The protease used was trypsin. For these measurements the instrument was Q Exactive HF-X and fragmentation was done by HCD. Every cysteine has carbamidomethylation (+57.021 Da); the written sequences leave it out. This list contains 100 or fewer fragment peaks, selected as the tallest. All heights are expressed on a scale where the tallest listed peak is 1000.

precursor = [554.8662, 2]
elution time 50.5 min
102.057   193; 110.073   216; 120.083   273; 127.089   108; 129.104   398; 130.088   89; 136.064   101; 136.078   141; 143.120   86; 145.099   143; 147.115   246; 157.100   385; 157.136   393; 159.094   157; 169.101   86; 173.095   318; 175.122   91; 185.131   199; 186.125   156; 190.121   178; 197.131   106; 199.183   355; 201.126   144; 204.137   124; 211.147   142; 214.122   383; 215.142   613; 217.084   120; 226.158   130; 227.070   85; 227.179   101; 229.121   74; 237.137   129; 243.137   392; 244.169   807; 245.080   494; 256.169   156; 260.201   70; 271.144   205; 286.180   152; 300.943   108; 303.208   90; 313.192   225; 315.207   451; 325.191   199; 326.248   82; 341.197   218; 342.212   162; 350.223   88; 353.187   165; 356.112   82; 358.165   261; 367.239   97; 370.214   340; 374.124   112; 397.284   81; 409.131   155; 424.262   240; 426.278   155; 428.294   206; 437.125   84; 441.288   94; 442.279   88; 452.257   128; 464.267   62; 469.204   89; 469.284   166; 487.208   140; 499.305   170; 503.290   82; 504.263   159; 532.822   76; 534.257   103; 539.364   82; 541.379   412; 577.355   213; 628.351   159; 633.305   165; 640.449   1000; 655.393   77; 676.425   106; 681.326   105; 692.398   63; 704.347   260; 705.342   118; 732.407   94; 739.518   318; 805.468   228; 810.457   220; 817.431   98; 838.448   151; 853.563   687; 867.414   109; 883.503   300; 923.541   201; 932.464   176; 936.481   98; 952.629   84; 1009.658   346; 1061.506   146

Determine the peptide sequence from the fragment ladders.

Precursor (2+) at m/z 554.8662: neutral mass 1107.718 Da.

y ladder (C-terminus first), start = water + proton (19.018):
y1 147.115: +128.097 = K
y2 244.169: +97.054 = P
y3 315.207: +71.038 = A
y4 428.294: +113.087 = L/I
y5 541.379: +113.085 = L/I
y6 640.449: +99.070 = V
y7 739.518: +99.069 = V
y8 853.563: +114.045 = N
y9 952.629: +99.066 = V
y10 1009.658: +57.029 = G
How far from the last y ion to MH+? 99.07 = V

From a start of one proton (1.007), the b ions read from the N-terminal end:
b? 157.100: +156.093 = a gap, perhaps R, or G + V
b? 256.169: +99.069 = V
b? 370.214: +114.045 = N
b? 469.284: +99.070 = V

Match = VGVNVVIIAPK, mass (calc.) = 1107.702 Da. Telling L from I takes more than these masses.

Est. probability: 0.99
Ion assignments: 640.449 = y6; 244.169 = y2; 853.563 = y8; 315.207 = y3; 541.379 = y5; 129.104 = a2; 157.100 = b2; 1009.658 = y10; 370.214 = b4; 739.518 = y7; 147.115 = y1; 313.192 = internal-VNV; 428.294 = y4; 271.144 = internal-GVN; 469.284 = b5; 353.187 = b4-NH3; 256.169 = b3; 426.278 = internal-NVVI; 226.158 = y2-H2O; 452.257 = b5-NH3; 441.288 = a5; 130.088 = y1-NH3; 952.629 = y9; 326.248 = internal-VII; 397.284 = internal-VIIA
Probable co-eluting peptide: IEDELEDLAEYHGK, 3+, precursor 554.27. Ions: 204.137 = y2; 243.137 = b2; 341.197 = y3; 358.165 = b3; 487.208 = b4; 504.263 = y4; 633.305 = y5; 704.347 = y6; 817.431 = y7; 932.464 = y8; 1061.506 = y9